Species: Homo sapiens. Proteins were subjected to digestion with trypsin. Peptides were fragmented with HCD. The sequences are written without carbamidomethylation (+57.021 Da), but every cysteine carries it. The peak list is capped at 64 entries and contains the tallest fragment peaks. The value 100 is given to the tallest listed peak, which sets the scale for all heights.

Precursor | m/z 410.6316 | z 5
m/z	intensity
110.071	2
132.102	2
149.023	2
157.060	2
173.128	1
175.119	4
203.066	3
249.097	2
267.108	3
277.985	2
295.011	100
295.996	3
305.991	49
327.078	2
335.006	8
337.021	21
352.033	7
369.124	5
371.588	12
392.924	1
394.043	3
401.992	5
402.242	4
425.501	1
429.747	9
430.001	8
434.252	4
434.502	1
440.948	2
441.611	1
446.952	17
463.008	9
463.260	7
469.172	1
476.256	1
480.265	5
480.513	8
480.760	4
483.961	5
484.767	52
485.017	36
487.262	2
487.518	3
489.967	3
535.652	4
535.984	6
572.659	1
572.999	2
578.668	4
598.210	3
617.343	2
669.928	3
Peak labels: 175.119 y1, 371.588 y8+++, 669.928 y10++, 446.952 y10+++, 489.967 y11+++, 535.652 y12+++, 578.668 y13+++, 173.128 a2, 110.071 immonium H, 535.984 y12+++ iso1
Candidates, best first:
  LSDEHEPEQRKKIKRR: 0.90
Modified residues: none
Chemical formula: C86H149N31O27
Calculated mass: 2048.1239 Da
Cleavages seen: 6 of 15
Source protein: Lariat debranching enzyme (DBR1, Q9UK59)
Order not fixed by the main ion series: L1-D3, P7-E8, Q9-R15